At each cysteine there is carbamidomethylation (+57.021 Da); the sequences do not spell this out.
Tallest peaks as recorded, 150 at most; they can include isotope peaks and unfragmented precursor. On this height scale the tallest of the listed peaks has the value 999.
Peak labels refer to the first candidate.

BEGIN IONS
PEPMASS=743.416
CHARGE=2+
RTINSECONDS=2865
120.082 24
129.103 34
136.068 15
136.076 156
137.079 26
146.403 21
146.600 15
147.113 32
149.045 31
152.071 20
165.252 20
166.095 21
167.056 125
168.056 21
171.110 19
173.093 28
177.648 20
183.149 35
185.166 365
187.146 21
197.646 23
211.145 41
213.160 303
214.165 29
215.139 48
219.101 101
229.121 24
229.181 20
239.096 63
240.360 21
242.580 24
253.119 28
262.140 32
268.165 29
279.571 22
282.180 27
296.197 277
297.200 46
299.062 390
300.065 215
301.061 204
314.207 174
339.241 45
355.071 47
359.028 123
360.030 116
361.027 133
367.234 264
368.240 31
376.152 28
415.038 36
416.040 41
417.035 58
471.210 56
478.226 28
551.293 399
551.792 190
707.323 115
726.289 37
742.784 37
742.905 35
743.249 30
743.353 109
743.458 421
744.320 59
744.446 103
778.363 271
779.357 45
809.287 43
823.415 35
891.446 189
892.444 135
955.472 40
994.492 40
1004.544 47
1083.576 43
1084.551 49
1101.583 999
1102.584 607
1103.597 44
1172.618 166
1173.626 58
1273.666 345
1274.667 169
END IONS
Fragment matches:
- y1-H2O, 129.10
- y1, 147.11
- int(TA), 173.09
- int(PL-CO), 183.15
- a2, 185.17
- int(LT-CO), 187.15
- int(PL), 211.15
- b2, 213.16
- b2 isotope, 214.17
- int(LT), 215.14
- y2, 262.14
- int(APL), 282.18
- b3-H2O, 296.20
- b3-H2O isotope, 297.20
- b3, 314.21
- b4-H2O, 367.23
- b4-H2O isotope, 368.24
- y10^2+, 551.29
- y10^2+ isotope, 551.79
- y6, 707.32
- y7, 778.36
- y8, 891.45
- y8 isotope, 892.44
- y10-H2O, 1083.58
- y10-NH3, 1084.55
- y10, 1101.58
- y10 isotope, 1102.58
- y10 2nd isotope, 1103.60
- y11, 1172.62
- y11 isotope, 1173.63
- y12, 1273.67
- y12 isotope, 1274.67
Candidate peptides:
* VLTAPLLANTTEDK (99%)
PTMs: none
Formula: C65H112N16O23
Calculated mass: 1484.8086 Da
Share of listed intensity explained: 61%
From protein: Serine/threonine-protein phosphatase 4 regulatory subunit 3A (PPP4R3A, Q6IN85)
Species: Homo sapiens
Precursor neutral mass: 1484.817 Da
Order not fixed by the main ion series: V1-L2, P5-L6, N9-E12

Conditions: Source organism: Homo sapiens. Fragmentation | HCD.